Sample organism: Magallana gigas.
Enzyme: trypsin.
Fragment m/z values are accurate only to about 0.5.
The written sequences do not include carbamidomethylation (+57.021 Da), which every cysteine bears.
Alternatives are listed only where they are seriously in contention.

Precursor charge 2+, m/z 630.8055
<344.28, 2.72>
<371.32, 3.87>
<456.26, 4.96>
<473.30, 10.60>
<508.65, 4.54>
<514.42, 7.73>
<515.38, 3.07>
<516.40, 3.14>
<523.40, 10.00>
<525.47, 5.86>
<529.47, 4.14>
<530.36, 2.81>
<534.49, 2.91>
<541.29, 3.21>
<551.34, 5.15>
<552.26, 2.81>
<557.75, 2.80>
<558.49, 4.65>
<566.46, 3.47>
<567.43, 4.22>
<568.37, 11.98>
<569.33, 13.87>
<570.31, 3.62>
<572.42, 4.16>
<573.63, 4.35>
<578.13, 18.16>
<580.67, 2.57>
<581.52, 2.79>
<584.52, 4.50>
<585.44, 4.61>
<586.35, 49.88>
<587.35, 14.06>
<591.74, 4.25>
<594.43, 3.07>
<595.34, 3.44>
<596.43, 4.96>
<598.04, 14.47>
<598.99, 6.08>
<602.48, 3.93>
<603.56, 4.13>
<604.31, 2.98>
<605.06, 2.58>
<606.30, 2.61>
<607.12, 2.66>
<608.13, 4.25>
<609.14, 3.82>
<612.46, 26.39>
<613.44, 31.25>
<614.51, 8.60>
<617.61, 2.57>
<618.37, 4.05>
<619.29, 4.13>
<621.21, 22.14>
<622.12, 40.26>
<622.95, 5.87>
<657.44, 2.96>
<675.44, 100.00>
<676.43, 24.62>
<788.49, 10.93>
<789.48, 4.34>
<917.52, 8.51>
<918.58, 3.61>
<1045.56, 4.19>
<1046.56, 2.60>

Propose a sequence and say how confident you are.
* TNQEIPSDTQK 0.99

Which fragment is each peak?
- y6, 675.44
- y7, 788.49
- y8, 917.52
- y9, 1045.56
- y9++, 523.40
- b3, 344.28
- b4, 473.30
- b5, 586.35
- y6-H2O, 657.44
- b4-NH3, 456.26
- b5-H2O, 568.37
- b5-NH3, 569.33
- precursor-H2O++, 622.12
- b5-NH3 isotope, 570.31
- b5 isotope, 587.35
- y6 isotope, 676.43
- y7 isotope, 789.48
- y8 isotope, 918.58
- y9 isotope, 1046.56

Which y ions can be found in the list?
y6, y7, y8 and y9.

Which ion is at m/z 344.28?
mz=344.28; ion=b3; description=the first 3 residues (TNQ), charge 1+